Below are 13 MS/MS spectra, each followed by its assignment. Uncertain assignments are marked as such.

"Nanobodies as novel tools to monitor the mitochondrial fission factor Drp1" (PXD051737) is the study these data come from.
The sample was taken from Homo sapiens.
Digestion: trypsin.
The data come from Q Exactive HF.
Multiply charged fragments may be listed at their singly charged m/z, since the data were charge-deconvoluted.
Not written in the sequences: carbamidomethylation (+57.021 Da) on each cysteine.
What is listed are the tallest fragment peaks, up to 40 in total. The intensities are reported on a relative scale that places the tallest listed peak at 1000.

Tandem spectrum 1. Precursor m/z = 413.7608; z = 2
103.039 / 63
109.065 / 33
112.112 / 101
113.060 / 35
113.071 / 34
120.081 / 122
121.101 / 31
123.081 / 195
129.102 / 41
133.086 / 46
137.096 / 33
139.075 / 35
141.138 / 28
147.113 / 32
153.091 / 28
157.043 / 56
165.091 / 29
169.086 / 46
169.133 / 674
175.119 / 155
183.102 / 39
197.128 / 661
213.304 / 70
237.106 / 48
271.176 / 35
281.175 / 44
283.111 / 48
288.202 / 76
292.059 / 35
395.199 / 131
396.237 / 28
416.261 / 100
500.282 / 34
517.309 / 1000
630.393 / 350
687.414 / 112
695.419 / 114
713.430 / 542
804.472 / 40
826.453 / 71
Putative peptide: [Delta:H(2)C(2)]-LGITQLR (confidence 0.40)
Peaks accounted for: y4 = 517.309; a2 = 169.133; b2 = 197.128; y5 = 630.393; y1 = 175.119; y6 = 687.414; a1 = 112.112; y3 = 416.261; y2 = 288.202; y2-NH3 = 271.176; y4-NH3 = 500.282

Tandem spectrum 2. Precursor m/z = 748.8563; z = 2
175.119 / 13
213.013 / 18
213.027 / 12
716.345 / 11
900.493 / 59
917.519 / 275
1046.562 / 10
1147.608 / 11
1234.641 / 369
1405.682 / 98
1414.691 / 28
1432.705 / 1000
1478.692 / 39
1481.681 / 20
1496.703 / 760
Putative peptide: M[Oxidation]DSTEPPYSQK[Trimethyl]R (confidence 0.35)
Peaks accounted for: parent = 1496.703; y10 = 1234.641; y7 = 917.519; y7-NH3 = 900.493; y1 = 175.119; y9 = 1147.608; y8 = 1046.562

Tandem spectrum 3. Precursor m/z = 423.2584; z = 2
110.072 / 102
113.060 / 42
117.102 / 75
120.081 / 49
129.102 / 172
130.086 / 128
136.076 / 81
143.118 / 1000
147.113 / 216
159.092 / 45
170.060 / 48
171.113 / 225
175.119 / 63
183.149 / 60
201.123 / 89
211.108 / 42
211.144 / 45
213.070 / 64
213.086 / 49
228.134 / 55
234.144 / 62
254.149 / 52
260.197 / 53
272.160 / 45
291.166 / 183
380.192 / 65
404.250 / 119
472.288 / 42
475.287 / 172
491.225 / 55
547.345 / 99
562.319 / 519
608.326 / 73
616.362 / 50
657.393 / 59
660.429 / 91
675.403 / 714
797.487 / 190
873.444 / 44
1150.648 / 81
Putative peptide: GILSALGSK (confidence 0.99)
Modifications: none
Elemental formula: C37H68N10O12
Calculated monoisotopic mass: 844.5018 Da
Mass error: +0.5 ppm
Source protein: Glutathione reductase, mitochondrial (GSR, P00390)
Protein positions: 248-256
Peaks accounted for: a2 = 143.118; y7 = 675.403; y6 = 562.319; b2 = 171.113; y1 = 147.113; y3 = 291.166; y5 = 475.287; y1-H2O = 129.102; y1-NH3 = 130.086; y4 = 404.250; int LS = 201.123; y2 = 234.144; y7-H2O = 657.393; int LSA-H2O = 254.149; int LSA = 272.160

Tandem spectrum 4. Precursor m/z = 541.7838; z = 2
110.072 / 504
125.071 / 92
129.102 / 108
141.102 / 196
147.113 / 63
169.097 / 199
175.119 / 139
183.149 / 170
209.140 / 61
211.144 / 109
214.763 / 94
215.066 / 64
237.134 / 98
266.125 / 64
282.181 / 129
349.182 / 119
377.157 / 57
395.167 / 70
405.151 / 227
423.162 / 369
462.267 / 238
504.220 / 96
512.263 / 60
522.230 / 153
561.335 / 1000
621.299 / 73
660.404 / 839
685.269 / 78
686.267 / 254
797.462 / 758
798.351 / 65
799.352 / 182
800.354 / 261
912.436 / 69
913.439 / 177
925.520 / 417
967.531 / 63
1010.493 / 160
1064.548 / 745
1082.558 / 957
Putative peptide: [Acetyl]-DGAHVVISSR (confidence 0.70)
Peaks accounted for: y5 = 561.335; parent = 1082.558; y6 = 660.404; y7 = 797.462; imm(H) = 110.072; y9 = 925.520; b4 = 423.162; y4 = 462.267; b4-H2O = 405.151; b5 = 522.230; y1 = 175.119; y3 = 349.182; int HV = 237.134; b5-H2O = 504.220; b6 = 621.299; a4 = 395.167; int GAH = 266.125; b2 = 215.066; int HV-CO = 209.140

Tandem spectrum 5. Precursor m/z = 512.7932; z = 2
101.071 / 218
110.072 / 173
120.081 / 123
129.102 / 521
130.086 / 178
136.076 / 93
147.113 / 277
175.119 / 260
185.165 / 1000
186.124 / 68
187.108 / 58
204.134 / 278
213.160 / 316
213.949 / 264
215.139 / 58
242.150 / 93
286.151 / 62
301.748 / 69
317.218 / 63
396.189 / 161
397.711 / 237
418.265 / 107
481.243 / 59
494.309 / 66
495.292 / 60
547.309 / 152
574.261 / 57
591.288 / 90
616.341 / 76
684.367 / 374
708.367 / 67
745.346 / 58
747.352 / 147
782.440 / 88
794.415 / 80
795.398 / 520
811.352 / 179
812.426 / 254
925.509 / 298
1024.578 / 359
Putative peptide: VIQHETIGK (confidence 0.99)
Modifications: none
Elemental formula: C45H77N13O14
Calculated monoisotopic mass: 1023.5713 Da
Mass error: +0.5 ppm
Source protein: X-ray repair cross-complementing protein 5 (XRCC5, P13010)
Protein positions: 117-125
Peaks accounted for: a2 = 185.165; y1-H2O = 129.102; y7-NH3 = 795.398; y6 = 684.367; parent = 1024.578; b2 = 213.160; y8 = 925.509; y2 = 204.134; y1 = 147.113; y7 = 812.426; y7-H2O++ = 397.711; imm(Q) = 101.071; y1-NH3 = 130.086; imm(H) = 110.072; y5 = 547.309; y4 = 418.265; int IQ = 242.150; y7-H2O = 794.415; y2-H2O = 186.124; b6 = 708.367; y3 = 317.218; int HETI = 481.243; int TI = 215.139; y2-NH3 = 187.108

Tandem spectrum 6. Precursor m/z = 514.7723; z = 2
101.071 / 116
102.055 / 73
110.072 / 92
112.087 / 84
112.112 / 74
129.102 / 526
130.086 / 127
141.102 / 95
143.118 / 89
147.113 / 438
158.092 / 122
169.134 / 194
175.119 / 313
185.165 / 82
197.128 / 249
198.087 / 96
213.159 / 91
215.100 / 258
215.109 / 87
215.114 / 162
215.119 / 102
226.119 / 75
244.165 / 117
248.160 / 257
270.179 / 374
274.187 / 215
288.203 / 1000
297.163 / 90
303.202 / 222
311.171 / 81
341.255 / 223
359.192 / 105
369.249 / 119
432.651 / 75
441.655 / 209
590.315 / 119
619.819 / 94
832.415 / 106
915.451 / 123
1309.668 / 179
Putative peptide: [Delta:H(2)C(2)]-LGNQNVETK (confidence 0.55)
Peaks accounted for: y1-H2O = 129.102; y1 = 147.113; y2 = 248.160; b2 = 197.128; a2 = 169.134; y1-NH3 = 130.086; y5 = 590.315; imm(Q) = 101.071; y7 = 832.415; y3-H2O = 359.192; b3 = 311.171; a1 = 112.112; imm(E) = 102.055

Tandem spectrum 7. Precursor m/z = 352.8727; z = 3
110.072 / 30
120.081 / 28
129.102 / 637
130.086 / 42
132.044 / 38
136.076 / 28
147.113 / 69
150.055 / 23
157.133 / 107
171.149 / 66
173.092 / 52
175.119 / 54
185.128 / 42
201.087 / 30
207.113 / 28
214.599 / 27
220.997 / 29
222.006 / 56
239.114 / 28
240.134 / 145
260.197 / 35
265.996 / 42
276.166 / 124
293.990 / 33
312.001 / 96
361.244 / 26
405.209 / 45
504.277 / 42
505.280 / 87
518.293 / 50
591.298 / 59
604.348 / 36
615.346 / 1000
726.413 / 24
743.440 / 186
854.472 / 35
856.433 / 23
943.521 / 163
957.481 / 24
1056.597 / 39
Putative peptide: LAEKPLETR (confidence 0.99)
Modifications: none
Elemental formula: C46H81N13O15
Calculated monoisotopic mass: 1055.5975 Da
Mass error: -1.2 ppm
Source protein: AMP deaminase 2 (AMPD2, Q01433)
Protein positions: 219-227
Peaks accounted for: y5 = 615.346; y6 = 743.440; y8 = 943.521; y2 = 276.166; a2 = 157.133; y1 = 175.119; int AE-CO = 173.092; y4 = 518.293; y3 = 405.209; b2 = 185.128; y7-H2O = 854.472; int AE = 201.087; y6-NH3 = 726.413

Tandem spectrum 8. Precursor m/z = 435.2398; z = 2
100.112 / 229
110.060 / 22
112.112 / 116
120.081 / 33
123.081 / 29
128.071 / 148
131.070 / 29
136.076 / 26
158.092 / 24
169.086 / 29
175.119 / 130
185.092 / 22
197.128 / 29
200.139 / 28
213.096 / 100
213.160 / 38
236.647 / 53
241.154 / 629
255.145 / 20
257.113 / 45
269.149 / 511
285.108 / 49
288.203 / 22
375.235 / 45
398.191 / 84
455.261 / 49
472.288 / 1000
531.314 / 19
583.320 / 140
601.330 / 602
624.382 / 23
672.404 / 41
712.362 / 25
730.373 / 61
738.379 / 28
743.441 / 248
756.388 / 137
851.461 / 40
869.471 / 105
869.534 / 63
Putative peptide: [Delta:H(2)C(2)]-LEEPSLR (confidence 0.75)
Peaks accounted for: y4 = 472.288; a2 = 241.154; y5 = 601.330; b2 = 269.149; y5-H2O = 583.320; y1 = 175.119; a1 = 112.112; parent = 869.471; b3 = 398.191; y6 = 730.373; y4++ = 236.647; y4-NH3 = 455.261; y3 = 375.235; y6-H2O = 712.362; y1-NH3 = 158.092; int PS = 185.092; y2 = 288.203

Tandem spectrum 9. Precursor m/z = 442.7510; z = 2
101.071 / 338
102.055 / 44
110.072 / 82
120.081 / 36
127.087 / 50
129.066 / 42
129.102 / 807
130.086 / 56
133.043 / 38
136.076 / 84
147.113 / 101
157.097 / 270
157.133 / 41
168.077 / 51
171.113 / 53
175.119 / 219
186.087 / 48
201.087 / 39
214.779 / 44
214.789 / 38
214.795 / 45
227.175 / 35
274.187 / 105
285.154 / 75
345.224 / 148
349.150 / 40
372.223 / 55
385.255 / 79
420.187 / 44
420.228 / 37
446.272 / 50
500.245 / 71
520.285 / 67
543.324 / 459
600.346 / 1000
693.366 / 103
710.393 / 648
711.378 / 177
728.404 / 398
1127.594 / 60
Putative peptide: GVQGPTAVR (confidence 0.99)
Modifications: none
Elemental formula: C37H65N13O12
Calculated monoisotopic mass: 883.4876 Da
Mass error: -0.1 ppm
Peaks accounted for: y6 = 600.346; a2 = 129.102; y5 = 543.324; y7 = 728.404; imm(Q) = 101.071; b2 = 157.097; y1 = 175.119; y7-NH3 = 711.378; y3 = 345.224; y2 = 274.187; b3 = 285.154; int AV = 171.113; y4 = 446.272; int QG = 186.087

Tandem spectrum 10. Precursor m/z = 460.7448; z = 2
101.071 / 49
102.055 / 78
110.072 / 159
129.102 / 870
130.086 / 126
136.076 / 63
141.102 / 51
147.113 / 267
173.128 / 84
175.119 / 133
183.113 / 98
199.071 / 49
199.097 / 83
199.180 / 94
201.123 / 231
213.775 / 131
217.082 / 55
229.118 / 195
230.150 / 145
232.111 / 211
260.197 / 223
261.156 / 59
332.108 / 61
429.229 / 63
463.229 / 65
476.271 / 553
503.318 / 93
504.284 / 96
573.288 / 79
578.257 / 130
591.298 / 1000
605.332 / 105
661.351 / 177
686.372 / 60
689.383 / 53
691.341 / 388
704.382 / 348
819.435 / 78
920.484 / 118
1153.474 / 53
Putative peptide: TKIDW[Oxidation]NK (confidence 0.90)
Modifications: oxidation on W5
Elemental formula: C41H65N11O13
Calculated monoisotopic mass: 919.4763 Da
Mass error: -1.4 ppm
Peaks accounted for: y1-H2O = 129.102; y5 = 691.341; y1 = 147.113; b2 = 230.150; y4 = 578.257; y1-NH3 = 130.086; parent = 920.484; y6 = 819.435; y3 = 463.229; y2 = 261.156

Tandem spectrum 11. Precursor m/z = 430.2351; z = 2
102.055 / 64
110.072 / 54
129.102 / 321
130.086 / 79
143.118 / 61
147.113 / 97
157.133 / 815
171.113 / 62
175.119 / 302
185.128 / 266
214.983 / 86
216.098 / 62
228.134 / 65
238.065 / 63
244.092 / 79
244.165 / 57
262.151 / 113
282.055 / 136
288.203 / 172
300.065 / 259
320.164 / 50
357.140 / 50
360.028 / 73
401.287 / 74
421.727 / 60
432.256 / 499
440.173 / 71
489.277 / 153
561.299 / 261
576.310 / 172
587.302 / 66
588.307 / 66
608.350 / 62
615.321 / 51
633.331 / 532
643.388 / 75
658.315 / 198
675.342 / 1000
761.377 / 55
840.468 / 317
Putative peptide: ALNEGISR (confidence 0.99)
Modifications: none
Elemental formula: C35H62N12O13
Calculated monoisotopic mass: 858.4559 Da
Mass error: -0.3 ppm
Source protein: Gephyrin (GPHN, Q9NQX3)
Protein positions: 557-564
Peaks accounted for: y6 = 675.342; a2 = 157.133; y4 = 432.256; y1 = 175.119; b2 = 185.128; y5 = 561.299; y6-NH3 = 658.315; y2 = 262.151; int NE = 244.092; int LN = 228.134; imm(E) = 102.055; int GI = 171.113; int NE-CO = 216.098; int GI-CO = 143.118

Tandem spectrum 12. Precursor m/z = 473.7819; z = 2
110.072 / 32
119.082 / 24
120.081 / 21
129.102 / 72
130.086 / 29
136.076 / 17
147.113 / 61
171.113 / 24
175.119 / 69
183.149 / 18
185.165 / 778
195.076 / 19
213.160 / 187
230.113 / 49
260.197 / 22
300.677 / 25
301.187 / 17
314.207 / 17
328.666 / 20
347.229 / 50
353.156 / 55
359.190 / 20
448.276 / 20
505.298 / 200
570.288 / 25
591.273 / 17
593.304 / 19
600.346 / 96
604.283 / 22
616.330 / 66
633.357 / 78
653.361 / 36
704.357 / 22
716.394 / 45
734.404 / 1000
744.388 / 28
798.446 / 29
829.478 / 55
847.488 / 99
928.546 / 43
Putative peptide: VITQGTSLK (confidence 0.99)
Modifications: none
Elemental formula: C41H75N11O14
Calculated monoisotopic mass: 945.5495 Da
Mass error: -0.3 ppm
Source protein: D-3-phosphoglycerate dehydrogenase (PHGDH, O43175)
Protein positions: 356-364
Peaks accounted for: y7 = 734.404; a2 = 185.165; y5 = 505.298; b2 = 213.160; y8 = 847.488; y6 = 633.357; y1-H2O = 129.102; y6-NH3 = 616.330; y1 = 147.113; y8-H2O = 829.478; y3 = 347.229; int TQ = 230.113; y7-H2O = 716.394; y1-NH3 = 130.086; y2 = 260.197; y4 = 448.276; y7-NH3++ = 359.190; b3 = 314.207

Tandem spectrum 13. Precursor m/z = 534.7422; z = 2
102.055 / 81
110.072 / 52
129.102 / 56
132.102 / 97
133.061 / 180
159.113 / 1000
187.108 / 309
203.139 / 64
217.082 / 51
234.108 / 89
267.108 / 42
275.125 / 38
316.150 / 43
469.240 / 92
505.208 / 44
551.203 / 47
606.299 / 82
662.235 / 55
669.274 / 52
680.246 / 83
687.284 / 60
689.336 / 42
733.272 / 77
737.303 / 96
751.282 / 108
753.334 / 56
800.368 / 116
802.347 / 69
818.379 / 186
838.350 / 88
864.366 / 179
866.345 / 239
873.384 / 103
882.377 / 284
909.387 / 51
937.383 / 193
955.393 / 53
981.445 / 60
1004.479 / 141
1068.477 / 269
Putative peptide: SVEM[Oxidation]HHEAL (confidence 0.99)
Modifications: oxidation on M4
Elemental formula: C44H69N13O16S
Calculated monoisotopic mass: 1067.4706 Da
Mass error: -0.7 ppm
Peaks accounted for: a2 = 159.113; b2 = 187.108; y7 = 882.377; parent = 1068.477; b7 = 866.345; b8 = 937.383; y7-CH4SO = 818.379; y7-H2O = 864.366; b8-CH4SO = 873.384; y1 = 132.102; b6 = 737.303; y4 = 469.240; a7 = 838.350; y5 = 606.299; imm(E) = 102.055; b7-CH4SO = 802.347; y2 = 203.139; y8 = 981.445; y6 = 753.334; imm(H) = 110.072; a8 = 909.387; int EM[Oxidation]HH = 551.203; b3 = 316.150; int HE = 267.108; y6-CH4SO = 689.336; int HH = 275.125